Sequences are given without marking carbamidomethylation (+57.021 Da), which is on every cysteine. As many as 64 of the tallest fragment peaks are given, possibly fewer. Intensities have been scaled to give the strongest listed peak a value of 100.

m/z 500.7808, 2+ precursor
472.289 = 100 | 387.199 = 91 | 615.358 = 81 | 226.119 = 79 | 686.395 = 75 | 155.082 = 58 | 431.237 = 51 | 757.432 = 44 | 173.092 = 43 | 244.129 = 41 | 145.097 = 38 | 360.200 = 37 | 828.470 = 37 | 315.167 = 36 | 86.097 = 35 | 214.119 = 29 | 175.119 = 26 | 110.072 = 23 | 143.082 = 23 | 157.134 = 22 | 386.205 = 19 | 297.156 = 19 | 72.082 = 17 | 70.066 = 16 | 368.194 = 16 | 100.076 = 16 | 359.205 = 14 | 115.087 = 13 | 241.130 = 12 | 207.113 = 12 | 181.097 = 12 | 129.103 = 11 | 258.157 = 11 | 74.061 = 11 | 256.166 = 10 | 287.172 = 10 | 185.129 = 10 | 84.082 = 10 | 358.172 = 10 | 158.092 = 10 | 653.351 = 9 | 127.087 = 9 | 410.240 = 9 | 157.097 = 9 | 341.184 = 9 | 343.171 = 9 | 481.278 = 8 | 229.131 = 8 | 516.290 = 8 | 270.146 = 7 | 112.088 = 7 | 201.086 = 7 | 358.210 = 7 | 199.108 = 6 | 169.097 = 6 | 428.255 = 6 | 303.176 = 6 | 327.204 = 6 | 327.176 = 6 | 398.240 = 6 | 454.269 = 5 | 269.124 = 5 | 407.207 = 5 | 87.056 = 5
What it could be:
- ATAAALAAGGAR (99%)
Modified residues: none
Calculated monoisotopic mass: 999.5461 Da
Share of listed intensity explained: 66%
Cleavages seen: 8 of 11
Source protein: UDP-N-acetylmuramoylalanine--D-glutamate ligase (murD, A1AZK7)
Residues: 23-34
Taxon: Paracoccus denitrificans
Precursor neutral mass: 999.547 Da
Residues whose order the peaks leave open: A1-T2, L6-A7, G10-A11
Ions assigned: Imm-T (74.061) | Imm-L/I (86.097) | Imm-R-NH3 (112.088) | int AA-CO (115.087) | int AA (143.082) | a_2 (145.097) | b_2-H2O (155.082) | int AL-CO (157.134) | y_1-NH3 (158.092) | b_2 (173.092) | y_1 (175.119) | int AL (185.129) | int AAA (214.119) | b_3-H2O (226.119) | y_2-NH3 (229.131) | b_3 (244.129) | int AAL (256.166) | a_4 (287.172) | b_4-H2O (297.156) | y_3 (303.176) | b_4 (315.167) | int AAAL (327.204) | y_4-NH3 (343.171) | a_5 (358.210) | y_4 (360.200) | b_5-H2O (368.194) | b_5 (386.205) | y_5 (431.237) | b_6-H2O (481.278) | y_7 (615.358) | y_8 (686.395) | y_9 (757.432) | y_10 (828.470)

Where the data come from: Sample: Paracoccus denitrificans PD1222. Recorded for this sample: strain: PD1222; material: cells; time: mid-exponential phase; extract: SDS lysate, tryptic peptides (SP3). Protease for the digest: trypsin. MS used: Q Exactive.